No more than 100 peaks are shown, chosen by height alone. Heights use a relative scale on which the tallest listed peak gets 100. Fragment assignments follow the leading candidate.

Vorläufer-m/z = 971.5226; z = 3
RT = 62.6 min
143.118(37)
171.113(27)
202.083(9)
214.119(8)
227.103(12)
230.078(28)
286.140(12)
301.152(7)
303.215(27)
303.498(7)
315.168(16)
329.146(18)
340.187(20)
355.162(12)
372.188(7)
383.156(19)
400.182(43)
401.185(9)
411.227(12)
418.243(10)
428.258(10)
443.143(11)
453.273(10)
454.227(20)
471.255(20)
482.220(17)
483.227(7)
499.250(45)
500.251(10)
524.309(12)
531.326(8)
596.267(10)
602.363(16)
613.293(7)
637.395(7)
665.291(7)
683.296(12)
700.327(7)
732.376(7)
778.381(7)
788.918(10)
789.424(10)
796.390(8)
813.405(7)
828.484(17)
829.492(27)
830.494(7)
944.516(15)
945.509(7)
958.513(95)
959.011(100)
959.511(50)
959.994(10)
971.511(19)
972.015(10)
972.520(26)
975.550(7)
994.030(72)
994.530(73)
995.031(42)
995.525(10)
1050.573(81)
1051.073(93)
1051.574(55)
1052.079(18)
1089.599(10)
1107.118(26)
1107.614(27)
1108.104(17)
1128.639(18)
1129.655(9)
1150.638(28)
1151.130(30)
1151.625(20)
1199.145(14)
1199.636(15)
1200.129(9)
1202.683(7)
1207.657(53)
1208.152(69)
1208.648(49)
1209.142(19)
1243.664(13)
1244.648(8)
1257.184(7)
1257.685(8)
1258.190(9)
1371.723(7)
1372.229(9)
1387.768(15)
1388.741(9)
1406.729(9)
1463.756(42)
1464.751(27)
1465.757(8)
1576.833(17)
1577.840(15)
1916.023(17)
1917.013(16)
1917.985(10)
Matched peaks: y2 +RK at 303.215, y3 +D at 418.243, y4 +I at 531.326, y5 +A at 602.363, y7 +QV at 829.492, y8 +D at 944.516, y10 +AL at 1128.639, y11 +D at 1243.664, y12 +Y at 1406.729, y13 +G at 1463.756, y13++ at 732.376, y14 +I at 1576.833, y14++ at 788.918, y17 +PEI at 1916.023, y17++ at 958.513, y18++ +A at 994.030, y19++ +I at 1050.573, y20++ +I at 1107.118, y21++ +S at 1150.638, y22++ +N at 1207.657, y23++ +V at 1257.184, y25++ +DN at 1371.723, b2 +AV at 171.113, b3 +D at 286.140, b4 +N at 400.182, b5 +V at 499.250, b6 +N at 613.293, b7 +S at 700.327, b8 +I at 813.405, y22-NH3++ at 1199.145, b4-NH3 at 383.156, b5-NH3 at 482.220, b6-NH3 at 596.267, b7-NH3 at 683.296, b8-NH3 at 796.390, a2 at 143.118, a4 at 372.188, a5 at 471.255, internal NS at 202.083, internal NV at 214.119, internal PE at 227.103, internal DN at 230.078, internal VNS at 301.152, internal NSI at 315.168, internal VDN at 329.146, internal PEI at 340.187, internal IAPE at 411.227, internal PEII at 453.273, b4 isotope at 401.185, b5-NH3 isotope at 483.227, b5 isotope at 500.251, y14++ isotope at 789.424, y7 isotope at 830.494, y17++ isotope at 959.011, y17++ 2nd isotope at 959.511, y18++ isotope at 994.530, y18++ 2nd isotope at 995.031, y18++ 3rd isotope at 995.525, y19++ isotope at 1051.073, y19++ 2nd isotope at 1051.574, y19++ 3rd isotope at 1052.079, y20++ isotope at 1107.614, y21++ isotope at 1151.130, y21++ 2nd isotope at 1151.625, y22-NH3++ isotope at 1199.636, y22-NH3++ 2nd isotope at 1200.129, y22++ isotope at 1208.152, y22++ 2nd isotope at 1208.648, y22++ 3rd isotope at 1209.142, y23++ isotope at 1257.685, y23++ 2nd isotope at 1258.190, y25++ isotope at 1372.229, y13 isotope at 1464.751, y13 2nd isotope at 1465.757, y14 isotope at 1577.840, y17 isotope at 1917.013
Sequence: AVDNVNSIIAPEIIGYDALDQVAIDRK
Posterior probability: 0.99
Alternative assignments: none close
Elemental formula: C128H210N34O43
Theoretical neutral mass: 2911.5291 Da
Bonds covered: 20 of 26
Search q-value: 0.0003
Order not shown by the fragments: A1-V2, P11-I13, A18-L19, Q21-V22, R26-K27

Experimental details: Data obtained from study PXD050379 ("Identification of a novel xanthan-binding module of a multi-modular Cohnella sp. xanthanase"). The sample under study is from Cohnella sp. Conditions of this sample: strain: 56 VKM B-36720; genome: JAZDQE000000000; material: culture supernatant (secretome); extract: in-gel tryptic digest. Digestion was done with trypsin. Acquisition: HCD on Q Exactive HF.